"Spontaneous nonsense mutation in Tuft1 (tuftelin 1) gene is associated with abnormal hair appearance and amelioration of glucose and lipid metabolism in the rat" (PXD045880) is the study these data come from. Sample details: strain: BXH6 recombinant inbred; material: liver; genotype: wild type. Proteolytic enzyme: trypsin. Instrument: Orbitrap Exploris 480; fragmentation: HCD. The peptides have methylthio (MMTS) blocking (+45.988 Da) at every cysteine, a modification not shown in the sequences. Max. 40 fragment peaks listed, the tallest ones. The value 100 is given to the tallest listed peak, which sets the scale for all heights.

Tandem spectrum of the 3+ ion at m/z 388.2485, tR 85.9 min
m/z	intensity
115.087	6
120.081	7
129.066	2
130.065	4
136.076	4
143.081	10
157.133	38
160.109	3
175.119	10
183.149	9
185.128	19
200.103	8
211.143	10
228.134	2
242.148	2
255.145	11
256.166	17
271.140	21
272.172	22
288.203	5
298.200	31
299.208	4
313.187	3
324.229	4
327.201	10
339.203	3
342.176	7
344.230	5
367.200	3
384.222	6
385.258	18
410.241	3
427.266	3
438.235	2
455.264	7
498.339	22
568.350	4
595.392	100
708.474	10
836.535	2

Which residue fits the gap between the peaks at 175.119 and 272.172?
They sit 97.053 apart, and that matches proline (P) (residue mass 97.053).

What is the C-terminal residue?
Arginine, i.e. R.

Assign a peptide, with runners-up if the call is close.
ALAAQLPLIPR (prob. 0.99)

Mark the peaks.
- 115.087: int AA-CO
- 143.081: int AA
- 157.133: a_2
- 175.119: y_1
- 183.149: int LP-CO
- 185.128: b_2
- 200.103: int AQ
- 211.143: int LP
- 242.148: int QL
- 255.145: y_2-NH3
- 256.166: b_3
- 271.140: int AAQ
- 272.172: y_2
- 298.200: y_5++
- 299.208: a_4
- 313.187: int AQL
- 324.229: int LPL
- 327.201: b_4
- 339.203: int QLP
- 384.222: int LAAQ
- 385.258: y_3
- 410.241: int AQLP
- 427.266: a_5
- 438.235: b_5-NH3
- 455.264: b_5
- 498.339: y_4
- 568.350: b_6
- 595.392: y_5
- 708.474: y_6
- 836.535: y_7

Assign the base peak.
The identity of the m/z 595.392 peak is y_5: the last 5 residues (PLIPR), charge 1+.